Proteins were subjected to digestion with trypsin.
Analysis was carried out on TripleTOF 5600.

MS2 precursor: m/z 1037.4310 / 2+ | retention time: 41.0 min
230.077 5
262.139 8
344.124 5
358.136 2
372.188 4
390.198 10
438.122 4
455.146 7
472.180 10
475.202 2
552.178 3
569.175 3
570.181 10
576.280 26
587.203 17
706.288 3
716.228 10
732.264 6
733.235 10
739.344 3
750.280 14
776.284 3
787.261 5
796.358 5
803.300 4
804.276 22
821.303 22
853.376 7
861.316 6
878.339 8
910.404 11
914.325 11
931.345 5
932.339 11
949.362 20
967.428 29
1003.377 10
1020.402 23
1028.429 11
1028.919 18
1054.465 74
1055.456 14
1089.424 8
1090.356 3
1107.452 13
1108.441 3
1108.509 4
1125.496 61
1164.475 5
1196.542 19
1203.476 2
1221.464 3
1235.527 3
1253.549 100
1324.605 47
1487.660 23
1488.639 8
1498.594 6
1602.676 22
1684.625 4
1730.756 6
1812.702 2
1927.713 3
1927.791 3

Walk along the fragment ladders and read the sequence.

Precursor m/z 1037.4310 at 2+ works out to 2072.847 Da neutral mass.

y series, read from the C-terminus, starting from water plus a proton (19.018):
y2 262.139: +243.121 = a gap consistent with D + K, or R + S
y3 390.198: +128.059 = Q
y4 576.280: +186.082 = W
y5 739.344: +163.064 = Y
y6 796.358: +57.014 = G
y7 853.376: +57.018 = G
y8 910.404: +57.028 = G
y9 967.428: +57.024 = G
y10 1054.465: +87.037 = S
y11 1125.496: +71.031 = A
y12 1196.542: +71.046 = A
y13 1253.549: +57.007 = G
y14 1324.605: +71.056 = A
y15 1487.660: +163.055 = Y
y16 1602.676: +115.016 = D
Delta (MH+ - last y): 471.18 = a gap, left open

Beginning at a proton (1.007), read the b ions from the N-terminus:
b2 230.077: +229.070 = a gap consistent with D + N
b3 344.124: +114.047 = N
b4 472.180: +128.056 = Q
b5 587.203: +115.023 = D
b6 750.280: +163.077 = Y
b7 821.303: +71.023 = A
b8 878.339: +57.036 = G
b9 949.362: +71.023 = A
b10 1020.402: +71.040 = A
b11 1107.452: +87.050 = S
b12 1164.475: +57.023 = G
b 1498.594: +334.119 = a gap, left open

The steps fix {229.070}NQDYAGAASGGGGYWQ{243.121}, where a mass stands for residues that they leave open.

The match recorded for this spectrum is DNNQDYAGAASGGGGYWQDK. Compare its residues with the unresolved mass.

DN weighs 229.070, for the gap of 229.070.
DK weighs 243.122, for the gap of 243.121.
The peptide's calculated mass is 2072.846 Da.

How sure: 99%
Peak assignments: y13 1253.549, y10 1054.465, y11 1125.496, y14 1324.605, y9 967.428, y4 576.280, b10 1020.402, y15 1487.660, y16 1602.676, b7 821.303, b7-NH3 804.276, b9 949.362, y12 1196.542, parent-NH3(2+) 1028.919, b5 587.203, b6 750.280, b11 1107.452, parent-H2O(2+) 1028.429, y8 910.404, b9-NH3 932.339, b5-NH3 570.181, b6-NH3 733.235, y3 390.198, b4 472.180, b10-NH3 1003.377, b8 878.339, y2 262.139, b11-H2O 1089.424, y7 853.376, b4-NH3 455.146, b8-NH3 861.316, b16 1498.594, b6-H2O 732.264, y17 1730.756, y6 796.358, b12 1164.475, b2 230.077, b3 344.124, b9-H2O 931.345, b7-H2O 803.300, y3-H2O 372.188, y5 739.344, b13 1221.464, y13-H2O 1235.527, b19 1927.713, b18 1812.702, b13-H2O 1203.476, NQD internal 358.136